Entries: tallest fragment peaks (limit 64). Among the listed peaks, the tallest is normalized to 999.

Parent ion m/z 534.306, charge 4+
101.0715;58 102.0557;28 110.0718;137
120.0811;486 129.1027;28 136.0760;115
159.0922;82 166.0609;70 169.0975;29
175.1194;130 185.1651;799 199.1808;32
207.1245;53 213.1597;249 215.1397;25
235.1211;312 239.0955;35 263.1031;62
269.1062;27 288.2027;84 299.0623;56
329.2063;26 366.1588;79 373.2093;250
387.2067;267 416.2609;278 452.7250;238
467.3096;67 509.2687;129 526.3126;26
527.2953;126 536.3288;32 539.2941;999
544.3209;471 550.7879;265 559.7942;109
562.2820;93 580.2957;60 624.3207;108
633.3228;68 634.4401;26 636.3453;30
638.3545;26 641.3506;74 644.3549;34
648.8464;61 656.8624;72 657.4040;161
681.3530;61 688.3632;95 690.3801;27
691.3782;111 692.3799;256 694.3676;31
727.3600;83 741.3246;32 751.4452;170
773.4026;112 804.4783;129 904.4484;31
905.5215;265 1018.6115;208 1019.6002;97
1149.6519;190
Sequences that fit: {"LVPAVRDPHMLTFLQQLR": "near certain"}
Modifications: none | Chemical formula: C97H160N28O24S | Theoretical neutral mass: 2133.1881 Da | Bond coverage: 11 of 17 | Protein match: DALR anticodon-binding domain-containing protein 3 (DALRD3, Q5D0E6) | Protein positions: 159-176 | Organism: Homo sapiens | Precursor neutral mass: 2133.195 Da | Order taken from the database: L1-V2, P3-D7, P8-H9
Annotation:
y1: 175.1194
y2: 288.2027
y3: 416.2609
y4: 544.3209
y5: 657.4040
y5^2+: 329.2063
y6: 804.4783
y7: 905.5215
y8: 1018.6115
y9: 1149.6519
y11^2+: 692.3799
y16^3+: 641.3506
b2: 213.1597
b7: 751.4452
y4-H2O: 526.3126
y4-NH3: 527.2953
b12-H2O^2+: 656.8624
a2: 185.1651
int PA: 169.0975
int PH-CO: 207.1245
int LT: 215.1397
int PH: 235.1211
int HM: 269.1062
int PHM: 366.1588
int PAVRD: 539.2941
int PHMLT: 580.2957
int PAVRDP: 636.3453
int PHMLTF: 727.3600
Imm-Q: 101.0715
Imm-H: 110.0718
Imm-F: 120.0811

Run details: Sample origin: Homo sapiens. Sample conditions: extract: whole proteome; method: triplex SILAC (light/medium/heavy), basic reversed-phase fractionation, Q Exactive; silac mix: light DMSO, medium lenalidomide 1 uM, heavy lenalidomide 10 uM; fraction: 09. The peptides come from proteins digested with trypsin. Fragmented by HCD.